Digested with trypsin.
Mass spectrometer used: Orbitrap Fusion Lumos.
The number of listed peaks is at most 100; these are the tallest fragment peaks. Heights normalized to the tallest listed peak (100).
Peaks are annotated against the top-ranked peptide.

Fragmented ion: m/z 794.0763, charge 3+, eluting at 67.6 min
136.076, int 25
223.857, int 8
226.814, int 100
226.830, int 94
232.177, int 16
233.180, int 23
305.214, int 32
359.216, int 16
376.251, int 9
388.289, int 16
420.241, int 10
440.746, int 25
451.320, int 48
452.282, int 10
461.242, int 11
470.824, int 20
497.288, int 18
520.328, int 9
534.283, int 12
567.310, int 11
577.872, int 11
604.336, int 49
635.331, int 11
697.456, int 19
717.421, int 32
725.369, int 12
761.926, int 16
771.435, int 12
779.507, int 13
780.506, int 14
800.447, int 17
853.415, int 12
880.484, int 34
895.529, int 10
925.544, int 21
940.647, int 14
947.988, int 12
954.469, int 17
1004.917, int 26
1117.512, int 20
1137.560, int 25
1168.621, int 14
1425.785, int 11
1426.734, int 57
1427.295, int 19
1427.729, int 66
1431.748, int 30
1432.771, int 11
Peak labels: b3 = 604.336 | b5 = 880.484 | b4 = 717.421 | whole tag = 305.214 | imm(Y) = 136.076 | y8 = 954.469 | y7 = 853.415 | y4 = 461.242 | b1 = 376.251
Potential peptides:
#1 (+304.21)-ANNIYLAAQYTQTYNATR (0.99)
Mods: a TMTpro tag on the N-terminus; Molecular formula: C99[13C]7H163N27[15N]2O33; Intensity explained: 20%; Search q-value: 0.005; Precursor neutral mass: 2379.207 Da; Cleavage: one end was not made by the enzyme